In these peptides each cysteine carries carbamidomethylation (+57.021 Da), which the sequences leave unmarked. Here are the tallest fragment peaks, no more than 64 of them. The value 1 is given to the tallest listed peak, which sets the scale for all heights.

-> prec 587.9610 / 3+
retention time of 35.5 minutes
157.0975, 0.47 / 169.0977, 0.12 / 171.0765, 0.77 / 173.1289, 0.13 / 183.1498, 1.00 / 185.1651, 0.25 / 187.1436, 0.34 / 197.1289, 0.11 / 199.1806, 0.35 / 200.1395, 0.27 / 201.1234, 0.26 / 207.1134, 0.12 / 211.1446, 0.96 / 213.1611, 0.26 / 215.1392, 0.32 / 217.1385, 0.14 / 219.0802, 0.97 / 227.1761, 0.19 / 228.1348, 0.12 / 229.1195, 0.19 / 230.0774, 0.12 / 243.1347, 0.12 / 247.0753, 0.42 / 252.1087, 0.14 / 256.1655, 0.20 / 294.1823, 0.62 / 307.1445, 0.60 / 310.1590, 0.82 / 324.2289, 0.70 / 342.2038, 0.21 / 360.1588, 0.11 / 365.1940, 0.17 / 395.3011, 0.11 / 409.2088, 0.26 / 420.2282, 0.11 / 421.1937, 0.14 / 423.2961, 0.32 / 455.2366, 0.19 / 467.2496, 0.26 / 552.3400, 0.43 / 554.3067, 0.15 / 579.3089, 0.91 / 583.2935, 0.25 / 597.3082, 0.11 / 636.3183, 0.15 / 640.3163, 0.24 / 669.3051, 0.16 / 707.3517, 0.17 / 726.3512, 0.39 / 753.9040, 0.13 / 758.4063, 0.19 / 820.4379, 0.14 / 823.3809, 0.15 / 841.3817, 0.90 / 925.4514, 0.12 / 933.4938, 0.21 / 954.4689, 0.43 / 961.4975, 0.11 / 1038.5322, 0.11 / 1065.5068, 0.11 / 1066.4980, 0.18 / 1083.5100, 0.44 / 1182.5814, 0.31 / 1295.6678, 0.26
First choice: DMLLNHLNDIYICK (prob. 0.99)
Mods: only the fixed ones; Calculated monoisotopic mass: 1760.8590 Da; Precursor mass error: +1.3 ppm; Intensity explained: 17%; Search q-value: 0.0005; Stretches of unproven order: D1-M2, L4-H6, N8-D9, C13-K14
Labelled peaks: 307.1445 y2, 420.2282 y3, 583.2935 y4, 925.4514 y7, 1038.5322 y8, 758.4063 y12 2+, 247.0753 b2, 360.1588 b3, 1066.4980 b9, 636.3183 y10-H2O 2+, 455.2366 b4-H2O, 219.0802 a2

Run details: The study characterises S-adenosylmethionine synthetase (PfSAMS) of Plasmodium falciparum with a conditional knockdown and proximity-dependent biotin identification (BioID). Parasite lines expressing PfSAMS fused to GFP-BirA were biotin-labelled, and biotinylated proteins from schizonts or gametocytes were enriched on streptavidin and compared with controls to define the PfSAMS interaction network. Sample conditions: organism: Plasmodium falciparum; strain: NF54; extract: streptavidin pull-down of biotinylated proteins; method: nanoLC-MS/MS Orbitrap Exploris 480 DDA positive mode. Proteolysis: trypsin. Fragmentation technique: HCD.